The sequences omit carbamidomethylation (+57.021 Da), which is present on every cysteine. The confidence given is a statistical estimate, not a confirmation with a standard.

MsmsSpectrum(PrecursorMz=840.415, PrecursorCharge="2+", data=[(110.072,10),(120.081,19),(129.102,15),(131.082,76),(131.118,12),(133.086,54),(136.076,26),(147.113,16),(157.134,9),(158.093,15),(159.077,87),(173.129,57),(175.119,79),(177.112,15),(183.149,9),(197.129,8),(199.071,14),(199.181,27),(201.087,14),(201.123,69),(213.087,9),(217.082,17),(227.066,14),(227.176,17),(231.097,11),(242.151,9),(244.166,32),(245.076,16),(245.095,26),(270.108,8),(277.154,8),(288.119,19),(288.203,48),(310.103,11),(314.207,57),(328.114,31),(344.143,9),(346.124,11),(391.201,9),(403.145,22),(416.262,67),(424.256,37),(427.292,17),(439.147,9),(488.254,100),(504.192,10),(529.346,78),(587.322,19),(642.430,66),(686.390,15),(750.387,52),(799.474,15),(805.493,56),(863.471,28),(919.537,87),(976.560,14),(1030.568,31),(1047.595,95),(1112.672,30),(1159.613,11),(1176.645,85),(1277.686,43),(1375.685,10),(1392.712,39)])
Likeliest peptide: SAEDTEQNYLLQIR [confident, 99%]
Mods: none; Calculated mass: 1678.8162 Da; Matched intensity: 62%; Bond coverage: 12 of 13; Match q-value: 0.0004; Measured neutral mass: 1678.815 Da
Matched peaks: 175.119 [y1 +R]; 288.203 [y2 +I]; 416.262 [y3 +Q]; 529.346 [y4 +L]; 642.430 [y5 +L]; 805.493 [y6 +Y]; 919.537 [y7 +N]; 1047.595 [y8 +Q]; 1176.645 [y9 +E]; 1277.686 [y10 +T]; 1392.712 [y11 +D]; 159.077 [b2 +SA]; 288.119 [b3 +E]; 403.145 [b4 +D]; 504.192 [b5 +T]; 158.093 [y1-NH3]; 1030.568 [y8-NH3]; 1159.613 [y9-NH3]; 1375.685 [y11-NH3]; 270.108 [b3-H2O]; 131.082 [a2]; 199.071 [internal-DT-H2O]; 199.181 [internal-LL-CO]; 201.087 [internal-AE]; 213.087 [internal-TE-H2O]; 217.082 [internal-DT]; 227.066 [internal-ED-H2O]; 227.176 [internal-LL]; 231.097 [internal-TE]; 242.151 [internal-LQ]; 245.076 [internal-ED]; 277.154 [internal-YL]; 328.114 [internal-EDT-H2O]; 346.124 [internal-EDT]; 391.201 [internal-NYL]; 136.076 [Y immonium]

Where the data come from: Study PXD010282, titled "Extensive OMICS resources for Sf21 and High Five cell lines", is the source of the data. Organisms in this study: Spodoptera frugiperda and Trichoplusia ni. Digest: trypsin. Fragments with a clear isotope pattern were recalculated as singly charged ions.